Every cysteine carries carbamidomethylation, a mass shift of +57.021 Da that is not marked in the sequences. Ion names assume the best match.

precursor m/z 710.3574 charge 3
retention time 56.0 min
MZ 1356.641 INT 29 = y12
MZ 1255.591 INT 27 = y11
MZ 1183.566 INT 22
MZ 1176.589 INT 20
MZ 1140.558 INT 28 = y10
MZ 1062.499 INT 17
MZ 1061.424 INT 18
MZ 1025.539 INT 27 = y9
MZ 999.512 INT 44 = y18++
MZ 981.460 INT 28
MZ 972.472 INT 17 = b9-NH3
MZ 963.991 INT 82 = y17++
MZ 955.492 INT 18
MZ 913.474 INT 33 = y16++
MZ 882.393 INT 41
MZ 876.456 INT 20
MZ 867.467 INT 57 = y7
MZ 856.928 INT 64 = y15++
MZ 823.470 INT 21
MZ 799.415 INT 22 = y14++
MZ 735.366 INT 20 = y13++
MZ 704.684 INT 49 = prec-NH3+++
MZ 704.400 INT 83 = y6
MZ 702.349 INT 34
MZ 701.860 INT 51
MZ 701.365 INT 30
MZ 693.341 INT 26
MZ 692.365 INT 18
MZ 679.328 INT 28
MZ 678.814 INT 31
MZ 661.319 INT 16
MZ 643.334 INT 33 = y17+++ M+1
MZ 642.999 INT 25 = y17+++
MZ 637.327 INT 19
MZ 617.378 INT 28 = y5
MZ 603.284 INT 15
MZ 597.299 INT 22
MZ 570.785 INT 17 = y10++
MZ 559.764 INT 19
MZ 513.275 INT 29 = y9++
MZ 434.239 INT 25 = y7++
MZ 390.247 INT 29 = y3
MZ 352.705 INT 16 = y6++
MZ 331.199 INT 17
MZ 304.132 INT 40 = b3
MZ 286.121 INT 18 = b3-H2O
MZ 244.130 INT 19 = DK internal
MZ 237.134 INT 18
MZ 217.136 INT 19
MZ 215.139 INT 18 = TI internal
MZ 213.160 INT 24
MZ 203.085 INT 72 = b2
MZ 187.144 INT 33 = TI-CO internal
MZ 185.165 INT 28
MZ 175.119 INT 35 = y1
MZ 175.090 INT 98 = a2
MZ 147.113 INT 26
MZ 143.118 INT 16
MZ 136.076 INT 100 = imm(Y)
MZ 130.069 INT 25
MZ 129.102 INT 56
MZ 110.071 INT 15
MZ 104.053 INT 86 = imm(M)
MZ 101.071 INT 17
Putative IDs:
#1 MATIDKLTN(+0.98)DGTYSNLSKR (confidence 0.99)
Formula: C89H149N25O33S | Calculated monoisotopic mass: 2128.0470 Da | Intensity explained: 63% | Bonds covered: 15 of 18

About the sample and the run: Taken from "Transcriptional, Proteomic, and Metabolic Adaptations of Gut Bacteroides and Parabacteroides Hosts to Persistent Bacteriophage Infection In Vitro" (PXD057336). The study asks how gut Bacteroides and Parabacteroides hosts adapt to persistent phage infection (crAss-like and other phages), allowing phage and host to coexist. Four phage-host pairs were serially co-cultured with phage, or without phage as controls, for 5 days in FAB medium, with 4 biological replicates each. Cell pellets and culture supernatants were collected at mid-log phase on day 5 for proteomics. The peptides come from proteins digested with trypsin. Mass spectrometer Orbitrap Exploris 480, fragmentation HCD.